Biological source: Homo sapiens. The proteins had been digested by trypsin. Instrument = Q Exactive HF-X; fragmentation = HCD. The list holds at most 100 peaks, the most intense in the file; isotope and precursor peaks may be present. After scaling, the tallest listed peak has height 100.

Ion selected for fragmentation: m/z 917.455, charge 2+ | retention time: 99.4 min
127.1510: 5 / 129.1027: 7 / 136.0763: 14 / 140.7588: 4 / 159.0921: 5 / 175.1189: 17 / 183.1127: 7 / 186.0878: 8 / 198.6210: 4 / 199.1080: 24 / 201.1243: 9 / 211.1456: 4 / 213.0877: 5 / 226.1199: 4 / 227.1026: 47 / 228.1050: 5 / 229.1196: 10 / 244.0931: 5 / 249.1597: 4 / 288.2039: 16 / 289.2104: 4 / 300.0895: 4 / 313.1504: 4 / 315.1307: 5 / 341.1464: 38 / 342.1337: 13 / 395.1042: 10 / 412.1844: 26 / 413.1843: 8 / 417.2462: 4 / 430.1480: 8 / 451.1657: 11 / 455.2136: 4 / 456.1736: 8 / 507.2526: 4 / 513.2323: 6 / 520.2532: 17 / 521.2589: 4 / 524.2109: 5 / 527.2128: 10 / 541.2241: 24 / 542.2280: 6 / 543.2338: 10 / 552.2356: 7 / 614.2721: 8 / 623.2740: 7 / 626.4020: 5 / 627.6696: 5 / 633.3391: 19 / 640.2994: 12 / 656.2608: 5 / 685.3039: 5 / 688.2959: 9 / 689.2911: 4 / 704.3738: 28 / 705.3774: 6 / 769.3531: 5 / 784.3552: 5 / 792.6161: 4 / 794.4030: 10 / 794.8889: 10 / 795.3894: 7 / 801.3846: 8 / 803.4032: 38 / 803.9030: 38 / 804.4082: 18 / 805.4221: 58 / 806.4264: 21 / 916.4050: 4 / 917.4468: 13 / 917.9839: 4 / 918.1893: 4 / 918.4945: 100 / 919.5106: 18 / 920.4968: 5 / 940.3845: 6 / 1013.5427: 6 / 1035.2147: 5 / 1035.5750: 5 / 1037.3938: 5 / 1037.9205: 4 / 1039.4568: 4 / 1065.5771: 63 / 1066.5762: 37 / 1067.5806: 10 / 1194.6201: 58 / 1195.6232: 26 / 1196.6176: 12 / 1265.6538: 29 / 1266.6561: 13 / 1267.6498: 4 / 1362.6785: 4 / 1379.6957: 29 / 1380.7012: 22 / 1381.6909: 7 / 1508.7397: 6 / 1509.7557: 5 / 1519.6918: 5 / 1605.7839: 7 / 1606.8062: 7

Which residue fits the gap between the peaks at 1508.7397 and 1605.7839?
Measured gap 97.0442 versus residue mass 97.0528: a match to proline (P).

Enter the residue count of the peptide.
Length: 16 residues.

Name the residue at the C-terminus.
Residue: arginine (R).

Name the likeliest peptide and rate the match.
IDPENAEFLTALCELR (firm, 99%)

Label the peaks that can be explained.
175.1189 y1; 186.0878 NA internal; 199.1080 PE-CO internal; 201.1243 a2; 213.0877 DP internal; 227.1026 PE internal; 228.1050 PE internal isotope; 229.1196 b2; 244.0931 EN internal; 288.2039 y2; 289.2104 y2 isotope; 315.1307 ENA internal; 341.1464 PEN internal; 412.1844 PENA internal; 413.1843 PENA internal isotope; 417.2462 y3; 455.2136 b4; 456.1736 DPEN internal; 520.2532 y4; 521.2589 y4 isotope; 541.2241 PENAE internal; 542.2280 PENAE internal isotope; 552.2356 b5-NH3; 623.2740 b6-NH3; 633.3391 y5; 640.2994 b6; 688.2959 PENAEF internal; 704.3738 y6; 705.3774 y6 isotope; 794.4030 y14-H2O++; 794.8889 y14-NH3++; 795.3894 y14-NH3++ isotope; 803.4032 y14++; 803.9030 y14++ isotope; 804.4082 y14++ 2nd isotope; 805.4221 y7; 806.4264 y7 isotope; 1065.5771 y9; 1066.5762 y9 isotope; 1067.5806 y9 2nd isotope; 1194.6201 y10; 1195.6232 y10 isotope; 1196.6176 y10 2nd isotope; 1265.6538 y11; 1266.6561 y11 isotope; 1267.6498 y11 2nd isotope; 1362.6785 y12-NH3; 1379.6957 y12; 1380.7012 y12 isotope; 1508.7397 y13; 1509.7557 y13 isotope; 1605.7839 y14

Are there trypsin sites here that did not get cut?
No missed cleavages.

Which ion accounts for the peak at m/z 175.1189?
m/z 175.1189: y1, the last residue (R), charge 1+.